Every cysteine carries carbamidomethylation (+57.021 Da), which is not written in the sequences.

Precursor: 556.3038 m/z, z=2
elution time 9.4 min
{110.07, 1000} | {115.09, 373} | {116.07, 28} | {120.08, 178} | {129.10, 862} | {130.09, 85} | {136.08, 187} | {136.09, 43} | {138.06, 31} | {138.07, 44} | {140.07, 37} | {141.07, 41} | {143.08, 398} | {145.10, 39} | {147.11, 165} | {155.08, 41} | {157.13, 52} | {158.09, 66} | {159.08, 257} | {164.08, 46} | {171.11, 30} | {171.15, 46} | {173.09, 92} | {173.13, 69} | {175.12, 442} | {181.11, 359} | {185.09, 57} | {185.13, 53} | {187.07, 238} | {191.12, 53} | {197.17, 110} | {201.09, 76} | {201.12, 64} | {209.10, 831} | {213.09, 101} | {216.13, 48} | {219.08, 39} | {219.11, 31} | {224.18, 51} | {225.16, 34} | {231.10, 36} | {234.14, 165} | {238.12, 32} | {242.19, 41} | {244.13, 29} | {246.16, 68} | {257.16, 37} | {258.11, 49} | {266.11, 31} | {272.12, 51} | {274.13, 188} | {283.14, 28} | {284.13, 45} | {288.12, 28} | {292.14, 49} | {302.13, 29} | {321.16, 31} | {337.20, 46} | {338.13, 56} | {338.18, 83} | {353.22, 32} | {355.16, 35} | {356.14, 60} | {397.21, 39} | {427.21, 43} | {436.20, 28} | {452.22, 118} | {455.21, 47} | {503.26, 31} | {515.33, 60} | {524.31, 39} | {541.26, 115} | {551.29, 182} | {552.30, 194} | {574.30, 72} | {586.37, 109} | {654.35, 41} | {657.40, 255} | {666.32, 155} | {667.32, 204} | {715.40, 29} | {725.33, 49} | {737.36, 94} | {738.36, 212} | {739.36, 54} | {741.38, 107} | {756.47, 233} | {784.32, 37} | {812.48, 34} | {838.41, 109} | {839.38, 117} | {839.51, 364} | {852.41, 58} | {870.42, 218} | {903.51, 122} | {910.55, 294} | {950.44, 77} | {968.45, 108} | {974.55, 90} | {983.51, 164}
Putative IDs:
1. HAM(ox)VAAGALVR	99%
Modified residues: oxidation on M3
Calculated mass: 1110.5968 Da
Share of listed intensity explained: 37%
Backbone bonds with an ion: 7 of 10
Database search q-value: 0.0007
Precursor neutral mass: 1110.593 Da
Order not fixed by the main ion series: G7-V10
Fragment assignments:
y1 +R 175.12
y5 515.33
y6 +A 586.37
y7 +A 657.40
y8 +V 756.47
y9 +M(ox) 903.51
y10 +A 974.55
b2 +HA 209.10
b3 +M(ox) 356.14
b4 +V 455.21
y1-NH3 158.09
y2-NH3 257.16
y9-CH4SO 839.51
y10-CH4SO 910.55
b3-CH4SO 292.14
b3-H2O 338.13
a2 181.11
a4 427.21
prec-CH4SO²⁺ 524.31
imm(H) 110.07

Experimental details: Cleavage enzyme: trypsin. The instrument was Q Exactive.